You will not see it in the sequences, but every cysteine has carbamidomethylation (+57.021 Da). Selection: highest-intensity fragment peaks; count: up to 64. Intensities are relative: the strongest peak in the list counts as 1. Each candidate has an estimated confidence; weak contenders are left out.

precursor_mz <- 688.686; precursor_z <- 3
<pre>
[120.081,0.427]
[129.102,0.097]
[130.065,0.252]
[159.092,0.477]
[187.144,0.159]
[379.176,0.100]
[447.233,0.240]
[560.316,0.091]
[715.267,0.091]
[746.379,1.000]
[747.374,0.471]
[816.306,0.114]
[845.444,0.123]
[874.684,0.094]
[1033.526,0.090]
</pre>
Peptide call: DKAFELELSWVGELTNGR (fairly high, 90%)
Chemical formula: C92H142N24O30
Calculated mass: 2063.0324 Da
Explained intensity: 64%
Cleavages seen: 5 of 17
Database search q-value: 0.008
Organism: Homo sapiens
Measured neutral mass: 2063.036 Da
Marked peaks:
y7 746.38
immonium W 159.09
immonium F 120.08
y4 447.23
y8 845.44
y5 560.32
b9 1033.53

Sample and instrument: Sampled organism(s): Homo sapiens. Experimental condition: strain: HeyA8; material: cells; genotype: parental (endogenous ECM1); treatment: conditioned medium from ECM1a wild type cells; extract: anti-HA co-IP, membrane fraction. Protease used: trypsin. Data were collected with HCD fragmentation on Q Exactive.